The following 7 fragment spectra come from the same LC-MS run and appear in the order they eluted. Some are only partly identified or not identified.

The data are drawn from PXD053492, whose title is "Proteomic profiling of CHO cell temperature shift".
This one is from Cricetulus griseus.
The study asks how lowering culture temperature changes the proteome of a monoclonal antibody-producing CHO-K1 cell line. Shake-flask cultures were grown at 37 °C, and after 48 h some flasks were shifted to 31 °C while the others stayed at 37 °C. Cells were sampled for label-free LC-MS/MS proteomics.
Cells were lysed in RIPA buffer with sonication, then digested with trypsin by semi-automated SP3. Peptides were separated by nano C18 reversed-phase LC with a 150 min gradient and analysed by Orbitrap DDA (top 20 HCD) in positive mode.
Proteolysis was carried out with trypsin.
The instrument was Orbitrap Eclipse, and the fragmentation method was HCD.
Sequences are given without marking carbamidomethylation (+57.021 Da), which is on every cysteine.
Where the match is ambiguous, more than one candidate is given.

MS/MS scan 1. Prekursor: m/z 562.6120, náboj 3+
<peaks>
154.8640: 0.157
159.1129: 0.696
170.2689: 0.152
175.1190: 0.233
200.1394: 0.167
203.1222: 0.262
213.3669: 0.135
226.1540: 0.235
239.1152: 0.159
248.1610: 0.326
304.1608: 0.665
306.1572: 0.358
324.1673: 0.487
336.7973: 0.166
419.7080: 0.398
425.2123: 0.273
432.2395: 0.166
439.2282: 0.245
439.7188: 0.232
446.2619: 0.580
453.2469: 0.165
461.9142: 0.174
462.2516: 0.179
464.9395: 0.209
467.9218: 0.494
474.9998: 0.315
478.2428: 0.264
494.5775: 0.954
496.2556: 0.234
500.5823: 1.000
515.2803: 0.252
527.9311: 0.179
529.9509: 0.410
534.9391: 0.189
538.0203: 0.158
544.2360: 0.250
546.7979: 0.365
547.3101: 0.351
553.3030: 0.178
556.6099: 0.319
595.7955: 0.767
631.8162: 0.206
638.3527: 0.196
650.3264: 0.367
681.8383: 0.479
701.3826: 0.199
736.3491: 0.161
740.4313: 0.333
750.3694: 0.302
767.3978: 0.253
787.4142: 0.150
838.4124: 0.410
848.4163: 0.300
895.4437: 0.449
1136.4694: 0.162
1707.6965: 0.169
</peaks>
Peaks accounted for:
- 248.1610: y(2) +TK
- 446.2619: y(4) +PT
- 838.4124: y(7) +PKS(+79.97)
- 419.7080: y(7)++
- 595.7955: y(11)++
- 681.8383: y(13)++ +TA
- 750.3694: y(14)++ +H
- 500.5823: y(14)+++
- 324.1673: b(3) +SVH
- 425.2123: b(4) +T
- 496.2556: b(5) +A
- 650.3264: b(7) +PG
- 515.2803: y(5)-H3PO4
- 740.4313: y(7)-H3PO4
- 701.3826: y(14)-H3PO4++
- 306.1572: b(3)-H2O
- 478.2428: b(5)-H2O
- 159.1129: a(2)
- 529.9509: p-H3PO4+++
- 556.6099: p-H2O+++
- 226.1540: internal PK
- 239.1152: internal HT
Best hit: SVHTAPGPTPKS(+79.97)PTTK, 99%
Formula: C70H117N20O26P
Monoisotopic mass: 1684.8186 Da
Error: -2.6 ppm
Precursor neutral mass: 1684.814 Da

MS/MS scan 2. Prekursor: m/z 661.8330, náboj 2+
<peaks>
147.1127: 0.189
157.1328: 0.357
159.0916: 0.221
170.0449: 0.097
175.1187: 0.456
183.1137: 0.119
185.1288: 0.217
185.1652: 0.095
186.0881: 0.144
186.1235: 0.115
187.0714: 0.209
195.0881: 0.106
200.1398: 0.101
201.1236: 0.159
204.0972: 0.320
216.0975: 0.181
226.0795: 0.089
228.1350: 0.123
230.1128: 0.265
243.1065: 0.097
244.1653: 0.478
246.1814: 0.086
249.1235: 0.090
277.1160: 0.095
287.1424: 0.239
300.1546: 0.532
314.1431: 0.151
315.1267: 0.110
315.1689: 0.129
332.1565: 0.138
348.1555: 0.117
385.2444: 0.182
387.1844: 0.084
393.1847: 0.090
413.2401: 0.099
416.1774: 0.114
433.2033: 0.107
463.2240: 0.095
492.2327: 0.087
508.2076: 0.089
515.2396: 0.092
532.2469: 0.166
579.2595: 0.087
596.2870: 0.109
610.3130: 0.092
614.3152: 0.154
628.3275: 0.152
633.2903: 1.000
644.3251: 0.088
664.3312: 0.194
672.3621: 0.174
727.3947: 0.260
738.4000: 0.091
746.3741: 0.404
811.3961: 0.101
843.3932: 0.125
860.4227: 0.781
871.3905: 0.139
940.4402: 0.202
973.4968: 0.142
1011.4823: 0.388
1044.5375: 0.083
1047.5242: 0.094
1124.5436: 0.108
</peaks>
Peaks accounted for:
- 204.0972: y(2) +NA
- 332.1565: y(3) +Q
- 433.2033: y(4) +T
- 185.1288: b(2) +IA
- 300.1546: b(3) +D
- 413.2401: b(4) +I
- 628.3275: b(6) +SQ
- 727.3947: b(7) +V
- 186.0881: y(2)-H2O
- 187.0714: y(2)-NH3
- 314.1431: y(3)-H2O
- 315.1267: y(3)-NH3
- 416.1774: y(4)-NH3
- 610.3130: b(6)-H2O
- 973.4968: b(9)-H2O
- 157.1328: a(2)
- 385.2444: a(4)
- 387.1844: internal ADIS
Best hit: IADISQVYTQNA, 99%
Formula: C57H91N15O21
Monoisotopic mass: 1321.6514 Da
Error: +0.0 ppm
Precursor neutral mass: 1321.651 Da

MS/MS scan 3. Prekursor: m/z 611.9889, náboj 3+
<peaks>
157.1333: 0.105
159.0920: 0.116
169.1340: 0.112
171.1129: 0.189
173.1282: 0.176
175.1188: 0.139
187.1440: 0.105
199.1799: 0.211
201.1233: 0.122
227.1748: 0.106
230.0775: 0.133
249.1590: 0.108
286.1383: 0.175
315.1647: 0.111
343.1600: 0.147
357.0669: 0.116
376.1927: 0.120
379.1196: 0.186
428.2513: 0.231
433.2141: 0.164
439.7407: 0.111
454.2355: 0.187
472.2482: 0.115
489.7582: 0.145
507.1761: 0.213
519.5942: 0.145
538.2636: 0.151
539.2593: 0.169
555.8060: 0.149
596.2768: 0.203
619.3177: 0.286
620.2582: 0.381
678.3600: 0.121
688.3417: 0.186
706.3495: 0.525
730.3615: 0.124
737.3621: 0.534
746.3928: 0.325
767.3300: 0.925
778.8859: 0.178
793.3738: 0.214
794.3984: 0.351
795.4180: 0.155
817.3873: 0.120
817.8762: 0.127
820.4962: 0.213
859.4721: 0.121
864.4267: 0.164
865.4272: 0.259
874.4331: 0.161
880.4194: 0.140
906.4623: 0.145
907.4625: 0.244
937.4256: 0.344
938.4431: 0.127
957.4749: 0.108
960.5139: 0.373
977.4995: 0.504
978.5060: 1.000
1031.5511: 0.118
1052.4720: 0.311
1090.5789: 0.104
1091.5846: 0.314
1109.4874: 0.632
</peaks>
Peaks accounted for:
- 746.3928: y(6)
- 859.4721: y(7) +I
- 960.5139: y(8) +T
- 1031.5511: y(9) +A
- 472.2482: b(4)
- 619.3177: b(5) +F
- 706.3495: b(6) +S
- 874.4331: b(8) +PA
- 555.8060: y(10)-H2O++
- 454.2355: b(4)-H2O
- 688.3417: b(6)-H2O
- 957.4749: b(9)-H2O
Best hit: RDVTFSPATIEEELVK, 90%
Formula: C81H132N20O28
Monoisotopic mass: 1832.9520 Da
Error: -3.9 ppm
Precursor neutral mass: 1832.945 Da

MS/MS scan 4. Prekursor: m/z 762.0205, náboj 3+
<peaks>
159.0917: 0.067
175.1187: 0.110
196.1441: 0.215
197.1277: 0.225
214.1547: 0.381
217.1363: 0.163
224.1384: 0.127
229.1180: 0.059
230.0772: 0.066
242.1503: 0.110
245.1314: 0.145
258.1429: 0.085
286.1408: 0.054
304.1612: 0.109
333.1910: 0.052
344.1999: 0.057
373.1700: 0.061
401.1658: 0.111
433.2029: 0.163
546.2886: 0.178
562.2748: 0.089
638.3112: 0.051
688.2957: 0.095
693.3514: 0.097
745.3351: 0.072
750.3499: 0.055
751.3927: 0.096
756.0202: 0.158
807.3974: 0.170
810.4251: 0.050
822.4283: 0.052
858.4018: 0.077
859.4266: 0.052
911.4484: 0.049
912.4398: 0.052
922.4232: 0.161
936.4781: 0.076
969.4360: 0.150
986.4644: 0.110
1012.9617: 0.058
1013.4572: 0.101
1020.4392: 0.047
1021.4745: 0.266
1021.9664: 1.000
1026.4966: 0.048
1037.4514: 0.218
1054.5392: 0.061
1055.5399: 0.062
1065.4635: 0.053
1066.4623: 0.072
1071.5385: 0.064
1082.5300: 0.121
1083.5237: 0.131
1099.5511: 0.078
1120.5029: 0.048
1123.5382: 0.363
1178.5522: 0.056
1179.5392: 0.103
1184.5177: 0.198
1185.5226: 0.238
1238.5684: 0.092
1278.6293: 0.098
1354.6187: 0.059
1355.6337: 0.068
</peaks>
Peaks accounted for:
- 175.1187: y(1) +R
- 304.1612: y(2) +E
- 433.2029: y(3) +E
- 546.2886: y(4) +I
- 693.3514: y(5) +F
- 807.3974: y(6) +N
- 922.4232: y(7) +D
- 1037.4514: y(8) +D
- 1184.5177: y(9) +F
- 1354.6187: y(11) +GI
- 242.1503: b(2) +QL
- 986.4644: b(9)
- 1099.5511: b(10) +I
- 224.1384: b(2)-H2O
- 969.4360: b(9)-NH3
- 1082.5300: b(10)-NH3
- 214.1547: a(2)
- 756.0202: p-NH3+++
- 286.1408: internal DGI
- 401.1658: internal DDGI
- 1185.5226: y(9) isotope
- 1355.6337: y(11) isotope
Best hit: QLPFRGDDGIFDDNFIEER with an M+1 precursor, 80%; else none of these, 20%
Precursor neutral mass: 2283.040 Da (M+1 peak)

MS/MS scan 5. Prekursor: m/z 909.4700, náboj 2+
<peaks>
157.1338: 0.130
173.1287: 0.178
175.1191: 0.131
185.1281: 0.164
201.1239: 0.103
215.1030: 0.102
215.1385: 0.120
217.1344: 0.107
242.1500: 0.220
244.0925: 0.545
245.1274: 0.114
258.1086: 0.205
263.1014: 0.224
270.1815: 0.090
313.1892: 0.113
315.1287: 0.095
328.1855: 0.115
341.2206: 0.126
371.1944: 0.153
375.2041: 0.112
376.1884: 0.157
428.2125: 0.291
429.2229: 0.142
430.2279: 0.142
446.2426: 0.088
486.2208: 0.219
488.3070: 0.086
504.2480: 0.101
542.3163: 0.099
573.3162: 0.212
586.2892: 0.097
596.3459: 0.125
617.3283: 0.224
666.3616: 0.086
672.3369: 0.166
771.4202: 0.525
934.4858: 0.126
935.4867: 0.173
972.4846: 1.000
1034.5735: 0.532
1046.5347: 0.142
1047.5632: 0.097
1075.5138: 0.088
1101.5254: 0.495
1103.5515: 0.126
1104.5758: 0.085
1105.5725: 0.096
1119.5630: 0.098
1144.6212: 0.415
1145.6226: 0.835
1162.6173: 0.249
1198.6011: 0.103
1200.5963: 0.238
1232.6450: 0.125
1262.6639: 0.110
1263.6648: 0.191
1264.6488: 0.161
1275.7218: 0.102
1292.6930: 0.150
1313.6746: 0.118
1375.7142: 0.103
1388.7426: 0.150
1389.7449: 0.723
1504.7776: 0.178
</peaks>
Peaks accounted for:
- 175.1191: y(1) +R
- 972.4846: y(11)
- 1101.5254: y(12) +E
- 1313.6746: y(14) +LV
- 263.1014: b(2) +DF
- 376.1884: b(3) +L
- 504.2480: b(4) +Q
- 617.3283: b(5) +L
- 1200.5963: b(12)
- 429.2229: y(10)-H2O++
- 341.2206: internal QLV
Best hit: DFLQLVEPGGSGGANSLR with an M+1 precursor, 85%; else none of these, 15%
Formula: C78H125N23O27
Monoisotopic mass: 1815.9115 Da
Precursor neutral mass: 1816.925 Da (M+1 peak)

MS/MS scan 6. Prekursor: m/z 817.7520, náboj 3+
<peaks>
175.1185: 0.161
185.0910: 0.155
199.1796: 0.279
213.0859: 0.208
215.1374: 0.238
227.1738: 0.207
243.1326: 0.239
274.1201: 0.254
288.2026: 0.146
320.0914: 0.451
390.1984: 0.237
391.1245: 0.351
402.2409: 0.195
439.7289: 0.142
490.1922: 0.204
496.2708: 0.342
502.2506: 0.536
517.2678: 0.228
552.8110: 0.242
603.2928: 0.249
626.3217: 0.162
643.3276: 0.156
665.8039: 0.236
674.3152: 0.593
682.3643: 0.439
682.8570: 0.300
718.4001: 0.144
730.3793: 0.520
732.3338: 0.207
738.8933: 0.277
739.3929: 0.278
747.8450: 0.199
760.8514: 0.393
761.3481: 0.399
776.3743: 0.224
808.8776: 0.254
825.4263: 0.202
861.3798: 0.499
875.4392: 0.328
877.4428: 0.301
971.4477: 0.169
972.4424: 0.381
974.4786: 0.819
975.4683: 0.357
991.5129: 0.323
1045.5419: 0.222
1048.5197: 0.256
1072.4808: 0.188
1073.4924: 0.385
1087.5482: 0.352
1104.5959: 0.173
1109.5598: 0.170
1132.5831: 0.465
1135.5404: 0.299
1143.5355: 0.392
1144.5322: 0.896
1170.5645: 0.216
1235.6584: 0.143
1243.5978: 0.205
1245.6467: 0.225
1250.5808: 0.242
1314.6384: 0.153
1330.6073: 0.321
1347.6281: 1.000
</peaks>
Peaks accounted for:
- 502.2506: y(4)
- 603.2928: y(5) +T
- 732.3338: y(6) +E
- 861.3798: y(7) +E
- 974.4786: y(8) +L
- 1087.5482: y(9) +L
- 1347.6281: y(11) +MQ(+0.98)
- 674.3152: y(11)++
- 274.1201: b(2) +IC
- 439.7289: b(7)++
- 496.2708: b(8)++ +L
- 552.8110: b(9)++ +I
- 1235.6584: b(10) +M
- 682.8570: b(11)++ +Q(+0.98)
- 739.3929: b(12)++ +L
- 1330.6073: y(11)-NH3
- 665.8039: y(11)-NH3++
- 730.3793: b(12)-H2O++
Best hit: ICKPLHELIMQ(+0.98)LLEETPEEK, 98%
Formula: C108H179N25O35S2
Monoisotopic mass: 2450.2437 Da
Error: -3.9 ppm
Precursor neutral mass: 2450.234 Da

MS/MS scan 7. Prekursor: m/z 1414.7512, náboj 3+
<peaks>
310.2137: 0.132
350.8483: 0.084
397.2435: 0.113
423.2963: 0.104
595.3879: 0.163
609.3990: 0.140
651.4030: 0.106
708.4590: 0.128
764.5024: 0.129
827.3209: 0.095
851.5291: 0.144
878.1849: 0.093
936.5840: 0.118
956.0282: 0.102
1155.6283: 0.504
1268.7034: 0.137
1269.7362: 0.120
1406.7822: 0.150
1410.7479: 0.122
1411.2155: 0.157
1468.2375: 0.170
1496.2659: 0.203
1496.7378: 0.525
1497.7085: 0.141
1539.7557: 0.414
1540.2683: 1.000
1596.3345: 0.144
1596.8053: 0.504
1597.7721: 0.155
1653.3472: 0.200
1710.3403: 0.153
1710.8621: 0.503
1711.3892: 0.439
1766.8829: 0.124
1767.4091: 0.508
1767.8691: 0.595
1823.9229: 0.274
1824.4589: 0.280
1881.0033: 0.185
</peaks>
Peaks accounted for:
- 1155.6283: y(10)
- 1268.7034: y(11) +L
- 1496.2659: y(26)++
- 1539.7557: y(27)++ +S
- 1710.3403: y(30)++ +DLI
- 1766.8829: y(31)++ +L
- 595.3879: b(6)
- 708.4590: b(7) +I
- 936.5840: b(9) +LD
- 397.2435: internal SPVL
- 423.2963: internal PVLI
- 651.4030: internal PVLILD
- 1540.2683: y(27)++ isotope
Best hit: VVSPVLILDLISGDEELEVQEDVTLEHLPESVLQDVIR with an M+2 precursor, 60%; else none of these, 40%
Precursor neutral mass: 4241.232 Da (M+2 peak)